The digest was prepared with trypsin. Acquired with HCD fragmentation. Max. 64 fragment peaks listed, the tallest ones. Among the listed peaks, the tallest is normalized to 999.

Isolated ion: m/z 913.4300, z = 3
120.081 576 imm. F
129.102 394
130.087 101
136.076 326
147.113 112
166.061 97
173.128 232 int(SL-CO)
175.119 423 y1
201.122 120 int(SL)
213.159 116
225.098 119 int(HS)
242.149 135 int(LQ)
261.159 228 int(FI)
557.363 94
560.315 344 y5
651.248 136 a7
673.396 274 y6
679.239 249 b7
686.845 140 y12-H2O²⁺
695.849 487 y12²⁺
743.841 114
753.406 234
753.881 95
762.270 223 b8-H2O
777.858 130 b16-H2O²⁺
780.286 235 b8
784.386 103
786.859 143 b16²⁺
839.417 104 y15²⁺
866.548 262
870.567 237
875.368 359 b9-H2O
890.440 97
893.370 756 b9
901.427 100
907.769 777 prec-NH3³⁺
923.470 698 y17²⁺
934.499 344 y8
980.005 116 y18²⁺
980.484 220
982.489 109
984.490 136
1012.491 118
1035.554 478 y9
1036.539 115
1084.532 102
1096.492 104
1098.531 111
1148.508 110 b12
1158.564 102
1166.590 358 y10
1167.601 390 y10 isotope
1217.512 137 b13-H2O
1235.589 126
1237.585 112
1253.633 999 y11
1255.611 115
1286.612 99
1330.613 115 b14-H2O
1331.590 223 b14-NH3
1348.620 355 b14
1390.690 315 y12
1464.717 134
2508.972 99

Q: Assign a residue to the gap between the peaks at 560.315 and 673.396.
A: The two peaks differ by 113.081; this matches leucine or isoleucine (L/I), residue mass 113.084.

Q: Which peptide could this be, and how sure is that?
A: (-17.03)-QGSDGNHTIPASSLHSMTNFISGLQR
Conf.: high

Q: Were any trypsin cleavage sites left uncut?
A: The peptide contains none.

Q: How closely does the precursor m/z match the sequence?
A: theoretical_mz=913.4366; error=-7.2 ppm.

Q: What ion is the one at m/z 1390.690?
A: m/z 1390.690 is due to y12, that is, the last 12 residues (HSMTNFISGLQR), charge 1+.